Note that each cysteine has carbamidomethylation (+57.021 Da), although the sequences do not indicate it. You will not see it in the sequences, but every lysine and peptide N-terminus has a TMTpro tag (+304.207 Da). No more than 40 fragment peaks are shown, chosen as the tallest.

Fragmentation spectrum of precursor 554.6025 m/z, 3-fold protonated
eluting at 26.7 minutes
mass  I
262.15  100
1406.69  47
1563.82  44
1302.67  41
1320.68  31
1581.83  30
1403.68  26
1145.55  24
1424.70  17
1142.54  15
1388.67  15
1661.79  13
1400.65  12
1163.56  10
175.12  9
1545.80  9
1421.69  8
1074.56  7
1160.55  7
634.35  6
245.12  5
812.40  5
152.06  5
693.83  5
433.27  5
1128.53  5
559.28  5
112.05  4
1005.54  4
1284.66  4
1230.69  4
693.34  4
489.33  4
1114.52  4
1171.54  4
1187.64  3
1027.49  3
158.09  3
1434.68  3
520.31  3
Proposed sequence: GASGGTGGRS(ph)LDSR
How sure: 98%
Elemental formula: C56[13C]7H110N21[15N]2O27P | Calculated monoisotopic mass: 1660.7855 Da | Matched intensity: 39% | Bond coverage: 6 of 13 | Source protein: TSC22 domain family protein 4 (Tsc22d4, Q9EQN3) | Protein positions: 114-127 | Taxon: Mus musculus | Measured neutral mass: 1660.786 Da | Order not shown by the fragments: G1-A2, T6-R9, S10-D12
Labelled peaks: y2 262.15; b12-98 1302.67; parent 1661.79; b12 1400.65; y1 175.12; b10-98 1074.56; b5 634.35; y2-17 245.12; b2 433.27; y5-98 559.28; b9 1005.54; b11-98 1187.64; y1-17 158.09; b3 520.31

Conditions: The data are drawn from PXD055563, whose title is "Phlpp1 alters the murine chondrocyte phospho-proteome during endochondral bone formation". Material from Mus musculus was analysed. Protein digestion was performed with trypsin. Instrument used: Orbitrap Fusion Lumos.